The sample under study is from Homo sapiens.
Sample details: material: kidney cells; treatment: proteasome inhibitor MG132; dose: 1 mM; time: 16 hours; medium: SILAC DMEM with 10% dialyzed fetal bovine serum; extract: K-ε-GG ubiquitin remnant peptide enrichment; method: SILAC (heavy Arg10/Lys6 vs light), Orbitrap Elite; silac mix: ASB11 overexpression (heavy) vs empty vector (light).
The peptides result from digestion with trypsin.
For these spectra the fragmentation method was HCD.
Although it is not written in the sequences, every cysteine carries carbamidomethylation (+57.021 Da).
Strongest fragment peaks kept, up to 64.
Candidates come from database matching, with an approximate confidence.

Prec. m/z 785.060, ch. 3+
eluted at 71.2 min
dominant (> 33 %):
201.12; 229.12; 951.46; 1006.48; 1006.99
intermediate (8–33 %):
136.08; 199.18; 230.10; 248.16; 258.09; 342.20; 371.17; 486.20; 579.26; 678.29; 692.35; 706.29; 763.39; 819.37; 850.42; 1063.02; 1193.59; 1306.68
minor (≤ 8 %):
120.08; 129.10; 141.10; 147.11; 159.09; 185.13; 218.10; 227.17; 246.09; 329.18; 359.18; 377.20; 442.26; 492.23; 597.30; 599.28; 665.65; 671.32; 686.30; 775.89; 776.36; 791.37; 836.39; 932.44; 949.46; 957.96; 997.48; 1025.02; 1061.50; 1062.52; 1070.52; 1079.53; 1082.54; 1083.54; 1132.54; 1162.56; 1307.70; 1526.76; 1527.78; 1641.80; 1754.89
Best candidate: DILPCLDGYLK[GG]TSALSDETK
Conf.: 0.99
Not ruled out: -
Modifications: a diglycine remnant of ubiquitin on K11
Elemental formula: C101H165N25O37S
Theoretical neutral mass: 2352.1519 Da
Explained intensity: 82%
Backbone bonds with an ion: 17 of 19
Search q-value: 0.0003
From protein: DNA-dependent protein kinase catalytic subunit (PRKDC, P78527)
Protein positions: 791-810
Taxon: Homo sapiens
Residues the ladder does not order: D1-I2, G8-Y9
Annotated peaks: y1-H2O = 129.10, Imm-Y = 136.08, y1 = 147.11, internal AL = 185.13, internal IL-CO = 199.18, a2 = 201.12, internal IL = 227.17, b2 = 229.12, internal PC-CO = 230.10, y2 = 248.16, internal PC = 258.09, b3 = 342.20, internal LPC = 371.17, y3 = 377.20, internal PCLD = 486.20, y4 = 492.23, y5 = 579.26, y10²⁺ = 597.30, b5 = 599.28, y17³⁺ = 671.32, y6 = 692.35, internal PCLDGY = 706.29, y7 = 763.39, y8 = 850.42, y9 = 951.46, y16²⁺ = 957.96, y17-H2O²⁺ = 997.48, y17²⁺ = 1006.48, y17²⁺+i = 1006.99, y18²⁺ = 1063.02, y10 = 1193.59, y11 = 1306.68, y13 = 1526.76, y13+i = 1527.78, y14 = 1641.80, y15 = 1754.89